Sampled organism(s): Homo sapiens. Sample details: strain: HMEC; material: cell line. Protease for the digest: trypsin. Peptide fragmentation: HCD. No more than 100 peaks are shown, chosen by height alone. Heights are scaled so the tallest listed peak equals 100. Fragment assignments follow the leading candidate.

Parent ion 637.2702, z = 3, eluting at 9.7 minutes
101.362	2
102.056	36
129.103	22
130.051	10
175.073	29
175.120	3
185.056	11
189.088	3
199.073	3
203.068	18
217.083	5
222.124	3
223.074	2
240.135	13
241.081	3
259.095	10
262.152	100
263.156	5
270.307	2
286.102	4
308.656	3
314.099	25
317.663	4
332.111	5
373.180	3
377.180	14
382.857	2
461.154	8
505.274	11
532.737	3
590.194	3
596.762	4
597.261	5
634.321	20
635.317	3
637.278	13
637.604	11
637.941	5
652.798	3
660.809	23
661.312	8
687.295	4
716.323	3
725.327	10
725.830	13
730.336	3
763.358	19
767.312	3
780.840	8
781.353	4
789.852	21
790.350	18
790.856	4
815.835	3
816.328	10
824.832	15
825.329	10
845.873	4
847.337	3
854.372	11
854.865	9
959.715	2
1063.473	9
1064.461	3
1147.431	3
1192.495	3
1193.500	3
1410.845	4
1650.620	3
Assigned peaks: 175.120 y1+ +R; 262.152 y2+ +S; 377.180 y3+ +D; 505.274 y4+ +K; 634.321 y5+ +E; 317.663 y5++; 763.358 y6+ +E; 1063.473 y9+ +GNE; 596.762 y10++ +E; 660.809 y11++ +K; 725.327 y12++ +E; 789.852 y13++ +E; 854.372 y14++ +E; 203.068 b2+ +DS; 332.111 b3+ +E; 461.154 b4+ +E; 590.194 b5+ +E; 847.337 b7+ +KE; 1147.431 b10+ +GNE; 767.312 b13++ +EEK; 824.832 b14++ +D; 308.656 y5-H2O++; 373.180 y6-H2O++; 716.323 y12-H2O++; 780.840 y13-H2O++; 185.056 b2-H2O+; 314.099 b3-H2O+; 815.835 b14-H2O++; 816.328 b14-NH3++; 175.073 a2+; 189.088 internal SE-CO; 199.073 internal SE-H2O; 217.083 internal SE; 241.081 internal EE-H2O; 259.095 internal EE; 102.056 imm(E); 263.156 y2+ 13C; 597.261 y10++ 13C; 661.312 y11++ 13C; 725.830 y12++ 13C; 790.350 y13++ 13C; 790.856 y13++ 13C2; 825.329 b14++ 13C
Matches:
* DSEEEKEGNEEEKDSR 99%
Mods: none
Formula: C73H116N22O38
Calculated monoisotopic mass: 1908.7821 Da
Precursor mass error: +3.5 ppm
Explained intensity: 79%
Bonds covered: 12 of 15
Source protein: Terminal uridylyltransferase 4 (TUT4, Q5TAX3)
Protein positions: 1322-1337